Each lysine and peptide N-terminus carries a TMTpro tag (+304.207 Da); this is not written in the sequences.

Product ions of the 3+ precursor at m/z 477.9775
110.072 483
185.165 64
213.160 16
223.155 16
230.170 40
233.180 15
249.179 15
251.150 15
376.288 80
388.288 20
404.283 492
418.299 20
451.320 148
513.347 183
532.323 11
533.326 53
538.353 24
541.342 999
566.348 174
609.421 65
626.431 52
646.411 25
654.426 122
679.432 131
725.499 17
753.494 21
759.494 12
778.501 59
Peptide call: VHIVIDK - 99%
Monoisotopic mass: 1430.9106 Da
Precursor mass error: +0.0 ppm
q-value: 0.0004
Taxon: Homo sapiens
Measured neutral mass: 1430.911 Da
Order not shown by the fragments: none
Assigned peaks: 110.072 is imm. H, 185.165 is internal IV-CO, 213.160 is internal IV, 223.155 is internal HI-CO, 251.150 is internal HI, 376.288 is a1, 404.283 is b1, 451.320 is y1, 513.347 is a2, 541.342 is b2, 566.348 is y2, 626.431 is a3, 654.426 is b3, 679.432 is y3, 725.499 is a4, 753.494 is b4, 778.501 is y4

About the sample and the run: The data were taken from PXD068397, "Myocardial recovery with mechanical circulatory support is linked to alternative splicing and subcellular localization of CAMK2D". Sample organism: Homo sapiens. The sample was digested using trypsin. Acquisition was done on Q Exactive HF-X. Fragment peaks have been charge-reduced to 1+ wherever their charge could be determined.